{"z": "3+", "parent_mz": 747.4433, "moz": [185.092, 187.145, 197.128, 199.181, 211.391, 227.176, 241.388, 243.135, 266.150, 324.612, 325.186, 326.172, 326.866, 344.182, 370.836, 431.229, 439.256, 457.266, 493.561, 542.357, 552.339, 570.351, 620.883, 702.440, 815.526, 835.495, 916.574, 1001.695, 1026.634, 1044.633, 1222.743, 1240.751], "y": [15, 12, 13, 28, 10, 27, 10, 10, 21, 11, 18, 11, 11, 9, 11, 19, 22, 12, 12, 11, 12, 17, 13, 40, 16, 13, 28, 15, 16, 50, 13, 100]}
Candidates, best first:
1. ILETIPSVFPVQTISELLLK: very likely, 90%
Modified residues: none
Monoisotopic mass: 2239.3079 Da
Matched intensity: 81%
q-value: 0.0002
Stretches of unproven order: E3-T4, P6-F9, P10-V11, S15-L17, L18-K20
Assigned peaks: 185.092: internal-PS, 187.145: y3 2+, 197.128: internal-PV, 199.181: a2, 227.176: b2, 243.135: internal-LE, 325.186: internal-PVQ, 326.172: internal-LET-H2O, 344.182: internal-LET, 431.229: internal-PSVF, 439.256: b4-H2O, 457.266: b4, 542.357: a5, 552.339: b5-H2O, 570.351: b5, 620.883: y11 2+, 702.440: y6, 815.526: y7, 835.495: b8-H2O, 916.574: y8, 1044.633: y9, 1222.743: y11-H2O, 1240.751: y11

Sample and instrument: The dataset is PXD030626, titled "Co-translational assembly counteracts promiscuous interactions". The biological material was derived from Saccharomyces cerevisiae. The protease used was trypsin. Measured on Orbitrap Fusion Lumos. The peak lists were processed by MaxQuant, which moves fragments of known charge to their 1+ m/z.